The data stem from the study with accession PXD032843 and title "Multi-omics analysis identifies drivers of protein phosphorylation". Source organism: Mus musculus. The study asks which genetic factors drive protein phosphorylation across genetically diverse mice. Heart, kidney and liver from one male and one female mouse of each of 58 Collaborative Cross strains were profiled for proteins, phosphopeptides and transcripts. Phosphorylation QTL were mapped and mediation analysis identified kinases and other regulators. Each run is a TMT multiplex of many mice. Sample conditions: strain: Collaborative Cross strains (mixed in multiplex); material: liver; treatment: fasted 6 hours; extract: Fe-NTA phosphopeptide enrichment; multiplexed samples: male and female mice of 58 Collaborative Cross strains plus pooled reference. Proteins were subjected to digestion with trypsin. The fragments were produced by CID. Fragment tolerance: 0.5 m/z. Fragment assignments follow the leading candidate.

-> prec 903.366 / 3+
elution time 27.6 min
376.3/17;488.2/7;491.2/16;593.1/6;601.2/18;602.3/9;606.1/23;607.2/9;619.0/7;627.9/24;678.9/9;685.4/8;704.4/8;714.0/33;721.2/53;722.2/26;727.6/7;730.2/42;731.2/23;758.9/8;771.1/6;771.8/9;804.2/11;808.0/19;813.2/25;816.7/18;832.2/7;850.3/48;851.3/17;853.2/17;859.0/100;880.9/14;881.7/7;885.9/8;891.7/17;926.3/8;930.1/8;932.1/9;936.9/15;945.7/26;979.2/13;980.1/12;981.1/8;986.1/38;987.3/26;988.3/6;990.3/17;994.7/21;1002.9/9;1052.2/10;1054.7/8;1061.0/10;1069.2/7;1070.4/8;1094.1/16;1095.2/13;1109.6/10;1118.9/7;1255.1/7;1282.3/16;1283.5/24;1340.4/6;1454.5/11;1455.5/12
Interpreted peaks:
| m/z | ion |
|---|---|
| 376.3 | y1+ |
| 488.2 | b2+ |
| 491.2 | y2+ |
| 601.2 | b3+ |
| 602.3 | b3+ iso1 |
| 606.1 | y3+ |
| 607.2 | y3+ iso1 |
| 627.9 | y8++ |
| 678.9 | b10-H3PO4++ |
| 685.4 | y9++ |
| 714.0 | y10++ |
| 721.2 | y4+ |
| 722.2 | y4+ iso1 |
| 727.6 | b10++ |
| 730.2 | b4+ |
| 731.2 | b4+ iso1 |
| 758.9 | b11-H3PO4++ |
| 771.1 | y11++ |
| 808.0 | b11++ |
| 816.7 | b12-H3PO4++ |
| 832.2 | y5-H2O+ |
| 850.3 | y5+ |
| 851.3 | y5+ iso1 |
| 880.9 | b13-H3PO4++ |
| 930.1 | b13++ |
| 945.7 | b14-H3PO4++ |
| 979.2 | y6+ |
| 990.3 | y14++ |
| 994.7 | b14++ |
| 1002.9 | b15-H3PO4++ |
| 1052.2 | b15++ |
| 1054.7 | y15++ |
| 1069.2 | b7-H3PO4+ |
| 1109.6 | b16++ |
| 1282.3 | b8+ |
| 1454.5 | b10+ |
| 1455.5 | b10+ iso1 |
First choice: (+229.16)-EELEQQT(+79.97)DGDC(+57.02)DEEDDDK(+229.16) - 99%
Mods: a TMT 6/10/11-plex tag on the N-terminus, phosphorylation on T7, carbamidomethylation on C11 and a TMT 6/10/11-plex tag on K18
Calculated monoisotopic mass: 2707.0734 Da
Bonds covered: 14 of 17
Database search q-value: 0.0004
Protein match: Translocation protein SEC62 (Sec62, Q8BU14)
Protein's organism: Mus musculus
Stretches of unproven order: E1-E2, Q5-T7